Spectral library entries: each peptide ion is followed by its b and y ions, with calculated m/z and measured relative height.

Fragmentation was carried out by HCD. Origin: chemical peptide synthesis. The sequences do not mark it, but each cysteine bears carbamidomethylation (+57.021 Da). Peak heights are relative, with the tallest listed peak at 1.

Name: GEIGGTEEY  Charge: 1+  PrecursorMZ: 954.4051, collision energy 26
182.081 = 0.18 y_1
187.071 = 0.17 b_2
300.155 = 0.15 b_3
311.124 = 0.25 y_2
357.177 = 0.15 b_4
414.198 = 0.14 b_5
440.166 = 0.13 y_3
515.246 = 0.50 b_6
541.214 = 0.25 y_4
644.289 = 0.60 b_7
655.257 = 0.65 y_6
768.341 = 1.00 y_7
773.331 = 0.89 b_8

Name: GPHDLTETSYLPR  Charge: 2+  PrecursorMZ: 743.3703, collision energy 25
155.081 = 0.06 b_2
175.119 = 0.03 y_1
272.172 = 0.11 y_2
292.140 = 0.12 b_3
385.256 = 0.03 y_3
407.167 = 0.12 b_4
520.251 = 0.13 b_5
621.299 = 0.10 b_6
635.351 = 0.05 y_5
666.333 = 1.00 y_11^2
714.859 = 0.09 y_12^2
736.399 = 0.12 y_6
750.342 = 0.08 b_7
851.389 = 0.04 b_8
865.441 = 0.13 y_7
966.489 = 0.29 y_8
1079.573 = 0.14 y_9
1194.600 = 0.15 y_10
1214.569 = 0.06 b_11
1331.659 = 0.06 y_11

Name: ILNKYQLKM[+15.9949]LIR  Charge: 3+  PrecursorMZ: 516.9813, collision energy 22
175.119 = 0.04 y_1
227.175 = 0.20 b_2
274.665 = 0.01 y_4^2
288.203 = 0.01 y_2
338.712 = 0.03 y_5^2
341.218 = 0.02 b_3
380.721 = 0.01 b_6^2
395.254 = 0.01 y_6^2
401.287 = 0.01 y_3
437.263 = 0.01 b_7^2
459.284 = 0.01 y_7^2
469.313 = 0.01 b_4
501.311 = 0.02 b_8^2
540.815 = 0.12 y_8^2
548.323 = 0.08 y_4
574.828 = 0.01 b_9^2
604.863 = 0.11 y_9^2
631.370 = 0.01 b_10^2
632.377 = 0.01 b_5
661.884 = 1.00 y_10^2
676.417 = 0.02 y_5
687.913 = 0.01 b_11^2
718.426 = 0.31 y_11^2
760.435 = 0.01 b_6
873.519 = 0.02 b_7
1001.614 = 0.01 b_8
1080.623 = 0.01 y_8

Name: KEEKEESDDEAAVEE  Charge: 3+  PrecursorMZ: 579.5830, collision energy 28
148.060 = 0.50 y_1
258.145 = 0.01 b_2
277.103 = 0.20 y_2
376.171 = 0.04 y_3
387.187 = 0.04 b_3
447.209 = 0.01 y_4
488.217 = 0.01 b_8^2
515.282 = 0.02 b_4
545.730 = 0.05 b_9^2
610.252 = 0.09 b_10^2
644.325 = 0.03 b_5
645.770 = 0.43 b_11^2
681.289 = 1.00 b_12^2
730.823 = 0.39 b_13^2
773.368 = 0.04 b_6
795.344 = 0.13 b_14^2
860.400 = 0.01 b_7
975.427 = 0.03 b_8
1090.453 = 0.02 b_9
1219.496 = 0.01 b_10
1290.533 = 0.01 b_11
1361.570 = 0.05 b_12

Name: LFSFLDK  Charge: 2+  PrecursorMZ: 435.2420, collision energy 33
147.113 = 0.23 y_1
261.160 = 0.18 b_2
262.140 = 0.60 y_2
348.192 = 0.10 b_3
375.224 = 0.41 y_3
495.260 = 0.02 b_4
522.292 = 0.19 y_4
609.324 = 1.00 y_5
756.393 = 0.59 y_6

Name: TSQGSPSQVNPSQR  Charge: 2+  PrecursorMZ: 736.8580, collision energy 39
175.119 = 0.13 y_1
189.087 = 0.06 b_2
303.178 = 0.05 y_2
374.167 = 0.04 b_4
487.262 = 0.46 y_4
506.762 = 0.05 y_9^2
601.305 = 0.35 y_5
700.374 = 0.20 y_6
828.432 = 0.12 y_7
915.464 = 0.19 y_8
1012.517 = 1.00 y_9
1099.549 = 0.16 y_10
1156.571 = 0.36 y_11

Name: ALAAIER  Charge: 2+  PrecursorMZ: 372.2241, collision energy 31
175.119 = 0.25 y_1
185.128 = 0.30 b_2
244.645 = 0.01 y_4^2
256.166 = 0.10 b_3
280.164 = 0.01 y_5^2
304.162 = 0.06 y_2
327.203 = 0.01 b_4
417.246 = 0.14 y_3
488.283 = 0.30 y_4
559.320 = 1.00 y_5
672.404 = 0.03 y_6

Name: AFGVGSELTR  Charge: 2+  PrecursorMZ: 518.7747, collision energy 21
175.119 = 0.02 y_1
219.113 = 0.49 b_2
276.134 = 0.31 b_3
276.167 = 0.04 y_2
331.677 = 0.01 y_6^2
375.203 = 0.31 b_4
381.211 = 0.03 y_7^2
389.251 = 0.04 y_3
409.722 = 0.14 y_8^2
432.224 = 0.04 b_5
483.256 = 0.19 y_9^2
518.293 = 0.07 y_4
605.325 = 0.12 y_5
648.299 = 0.01 b_7
662.347 = 1.00 y_6
761.415 = 0.11 y_7
818.437 = 0.74 y_8
862.430 = 0.01 b_9
965.505 = 0.01 y_9

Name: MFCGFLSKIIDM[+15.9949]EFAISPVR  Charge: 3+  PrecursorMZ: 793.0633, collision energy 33
175.119 = 0.21 y_1
279.116 = 0.45 b_2
371.240 = 0.28 y_3
439.147 = 0.33 b_3
458.272 = 0.93 y_4
496.168 = 0.11 b_4
571.356 = 0.75 y_5
642.393 = 1.00 y_6
643.237 = 0.08 b_5
756.321 = 0.07 b_6
767.919 = 0.12 y_13^2
789.462 = 0.63 y_7
811.435 = 0.25 y_14^2
867.977 = 0.17 y_15^2
918.504 = 0.33 y_8
970.021 = 0.35 y_17^2
1050.037 = 0.39 y_18^2
1065.540 = 0.30 y_9
1084.532 = 0.12 b_9
1180.567 = 0.29 y_10
1197.616 = 0.11 b_10
1293.651 = 0.28 y_11
1406.735 = 0.16 y_12
1621.862 = 0.10 y_14

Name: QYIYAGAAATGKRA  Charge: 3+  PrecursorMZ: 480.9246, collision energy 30
266.664 = 0.19 y_5^2
292.129 = 0.23 b_2
302.182 = 0.18 y_6^2
337.701 = 0.23 y_7^2
373.219 = 0.13 y_8^2
401.730 = 0.65 y_9^2
405.213 = 0.10 b_3
431.272 = 0.35 y_4
437.249 = 0.86 y_10^2
518.780 = 1.00 y_11^2
532.320 = 0.60 y_5
575.322 = 0.16 y_12^2
603.357 = 0.67 y_6
674.394 = 0.36 y_7
745.432 = 0.10 y_8
802.453 = 0.37 y_9
873.490 = 0.24 y_10

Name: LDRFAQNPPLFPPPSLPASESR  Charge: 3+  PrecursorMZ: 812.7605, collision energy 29
175.119 = 0.07 y_1
262.151 = 0.05 y_2
380.203 = 0.03 y_7^2
423.217 = 0.05 b_7^2
471.743 = 0.09 b_8^2
472.246 = 0.13 y_9^2
520.270 = 0.13 b_9^2
520.772 = 0.47 y_10^2
569.299 = 1.00 y_11^2
576.812 = 0.10 b_10^2
642.833 = 0.04 y_12^2
646.315 = 0.09 y_6
650.346 = 0.12 b_11^2
699.375 = 0.08 y_13^2
796.428 = 0.08 y_15^2
845.426 = 0.21 b_7
846.432 = 0.10 y_8
943.484 = 0.22 y_9
1040.537 = 0.27 y_10
1137.590 = 0.33 y_11
1152.616 = 0.09 b_10
1284.658 = 0.04 y_12
1299.684 = 0.33 b_11